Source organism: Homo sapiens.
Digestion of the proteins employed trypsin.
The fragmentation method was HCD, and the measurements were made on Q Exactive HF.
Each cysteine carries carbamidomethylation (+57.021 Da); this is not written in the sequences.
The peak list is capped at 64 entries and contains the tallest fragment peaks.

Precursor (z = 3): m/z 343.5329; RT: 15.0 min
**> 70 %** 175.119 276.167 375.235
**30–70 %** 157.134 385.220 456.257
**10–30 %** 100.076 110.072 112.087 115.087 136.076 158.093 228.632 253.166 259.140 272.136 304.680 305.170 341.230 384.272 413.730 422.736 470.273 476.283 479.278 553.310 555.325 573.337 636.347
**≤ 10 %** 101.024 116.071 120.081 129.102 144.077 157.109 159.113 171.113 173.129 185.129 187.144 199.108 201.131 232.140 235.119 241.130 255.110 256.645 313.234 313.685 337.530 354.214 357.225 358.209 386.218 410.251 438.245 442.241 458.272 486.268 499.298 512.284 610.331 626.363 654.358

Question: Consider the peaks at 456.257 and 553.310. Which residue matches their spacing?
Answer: Measured gap 97.053 versus residue mass 97.053: a match to proline (P).

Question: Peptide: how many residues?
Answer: A total of 9 residues.

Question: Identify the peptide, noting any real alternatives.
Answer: ALRDPTVTR
Match confidence: 99%
Runners-up: -

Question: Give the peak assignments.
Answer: {"175.119": "y1", "276.167": "y2", "375.235": "y3", "476.283": "y4", "573.337": "y5", "422.736": "y7 2+", "479.278": "y8 2+", "185.129": "b2", "341.230": "b3", "456.257": "b4", "228.632": "b4 2+", "553.310": "b5", "654.358": "b6", "157.109": "y1-H2O", "158.093": "y1-NH3", "259.140": "y2-NH3", "357.225": "y3-H2O", "358.209": "y3-NH3", "458.272": "y4-H2O", "555.325": "y5-H2O", "413.730": "y7-H2O 2+", "470.273": "y8-H2O 2+", "438.245": "b4-H2O", "636.347": "b6-H2O", "157.134": "a2", "313.234": "a3", "626.363": "a6", "337.530": "precursor-H2O 3+", "171.113": "internal-PT-CO", "199.108": "internal-PT", "272.136": "internal-RD", "385.220": "internal-LRD", "112.087": "imm. R-NH3"}

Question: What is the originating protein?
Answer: Laminin subunit alpha-5 (LAMA5, O15230), residues 277 to 285.